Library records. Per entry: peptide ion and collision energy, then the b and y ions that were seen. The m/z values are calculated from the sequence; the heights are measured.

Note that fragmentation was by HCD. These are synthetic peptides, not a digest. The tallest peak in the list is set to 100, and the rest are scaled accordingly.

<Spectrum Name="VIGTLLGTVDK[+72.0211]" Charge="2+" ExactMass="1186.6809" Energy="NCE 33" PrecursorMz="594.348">
<moz>213.1598 270.1812 334.1609 371.2289 433.2293 484.3130 534.2770 591.2985 704.3825 817.4666 918.5142 975.5357 1088.6198</moz>
<rel_int>25 6 20 4 11 2 8 36 30 19 8 100 10</rel_int>
<label>"b2" "b3" "y2" "b4" "y3" "b5" "y4" "y5" "y6" "y7" "y8" "y9" "y10"</label>
</Spectrum>

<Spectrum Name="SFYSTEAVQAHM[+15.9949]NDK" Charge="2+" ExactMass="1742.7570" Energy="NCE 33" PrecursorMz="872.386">
<moz>147.1128 235.1077 262.1397 376.1827 398.1711 485.2031 523.2181 660.2770 731.3141 859.3727 958.4411 1013.4575 1029.4781 1158.5208 1259.5685</moz>
<rel_int>20 100 11 17 33 9 28 29 35 26 23 6 22 14 10</rel_int>
<label>"y1" "b2" "y2" "y3" "b3" "b4" "y4" "y5" "y6" "y7" "y8" "b9" "y9" "y10" "y11"</label>
</Spectrum>

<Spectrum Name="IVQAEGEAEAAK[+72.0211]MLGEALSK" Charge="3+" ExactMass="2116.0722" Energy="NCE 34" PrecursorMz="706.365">
<moz>147.1128 213.1598 234.1448 341.2183 347.2289 359.2107 412.2554 418.2660 524.7890 541.2980 547.3086 598.3195 604.3301 635.3197 717.4141 727.3621 798.3992 848.4546 927.4418 998.4789 1048.5707 1069.5160 1119.6078 1190.6449 1269.6321 1319.6875 1390.7246 1400.6726</moz>
<rel_int>15 14 42 18 18 1 7 27 7 11 10 5 100 3 75 20 20 83 23 20 35 26 23 12 5 6 4 2</rel_int>
<label>"y1" "b2" "y2" "b3" "y3" "y7^2" "b4" "y4" "y9^2" "b5" "y5" "b6" "y6" "b12^2" "y7" "b7" "b8" "y8" "b9" "b10" "y9" "b11" "y10" "y11" "b12" "y12" "y13" "b13"</label>
</Spectrum>

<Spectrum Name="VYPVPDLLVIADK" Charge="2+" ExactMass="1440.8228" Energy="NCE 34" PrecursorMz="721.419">
<moz>147.1128 262.1397 263.1390 360.1918 446.2609 492.2922 545.3293 658.4134 771.4974 886.5244 983.5771 1179.6984 1180.6976</moz>
<rel_int>17 8 18 10 16 25 11 7 9 6 100 25 12</rel_int>
<label>"y1" "y2" "b2" "b3" "y4" "y9^2" "y5" "y6" "y7" "y8" "y9" "y11" "b11"</label>
</Spectrum>

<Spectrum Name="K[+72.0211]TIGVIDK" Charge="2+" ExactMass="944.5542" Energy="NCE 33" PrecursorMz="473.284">
<moz>147.1128 262.1397 302.1711 375.2238 415.2551 474.2922 745.4454</moz>
<rel_int>76 48 34 10 100 59 11</rel_int>
<label>"y1" "y2" "b2" "y3" "b3" "y4" "y7"</label>
</Spectrum>

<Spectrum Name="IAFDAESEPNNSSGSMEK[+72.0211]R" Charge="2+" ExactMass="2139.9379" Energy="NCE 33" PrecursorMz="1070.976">
<moz>175.1190 185.1284 332.1969 375.2350 447.2238 504.2776 518.2609 635.3181 639.7908 647.3035 722.3502 779.3716 863.3781 866.4036 953.4357 1067.4786 1181.5215 1278.5743 1407.6169 1494.6489 1623.6915 1694.7286 1809.7556</moz>
<rel_int>12 11 2 16 4 4 2 3 3 1 3 10 1 10 11 6 4 100 11 20 7 3 2</rel_int>
<label>"y1" "b2" "b3" "y2" "b4" "y3" "b5" "y4" "y11^2" "b6" "y5" "y6" "b8" "y7" "y8" "y9" "y10" "y11" "y12" "y13" "y14" "y15" "y16"</label>
</Spectrum>

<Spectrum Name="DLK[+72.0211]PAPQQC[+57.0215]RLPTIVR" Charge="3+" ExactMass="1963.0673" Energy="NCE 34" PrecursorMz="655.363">
<moz>175.1190 229.1183 274.1874 293.1896 387.2714 488.3191 585.3719 698.4559</moz>
<rel_int>31 4 6 12 4 8 100 37</rel_int>
<label>"y1" "b2" "y2" "y5^2" "y3" "y4" "y5" "y6"</label>
</Spectrum>

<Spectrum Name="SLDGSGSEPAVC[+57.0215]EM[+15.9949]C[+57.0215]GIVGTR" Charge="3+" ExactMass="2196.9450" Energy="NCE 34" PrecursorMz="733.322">
<moz>175.1190 201.1234 316.1503 733.2999</moz>
<rel_int>53 12 14 100</rel_int>
<label>"y1" "b2" "b3" "b8"</label>
</Spectrum>

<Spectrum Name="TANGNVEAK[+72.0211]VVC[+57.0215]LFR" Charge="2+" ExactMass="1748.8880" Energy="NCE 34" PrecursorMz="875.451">
<moz>173.0921 175.1190 287.1350 322.1874 435.2714 458.1994 686.3104 1056.5320 1463.7675</moz>
<rel_int>15 100 7 15 8 9 58 55 24</rel_int>
<label>"b2" "y1" "b3" "y2" "y3" "b5" "b7" "b10" "y12"</label>
</Spectrum>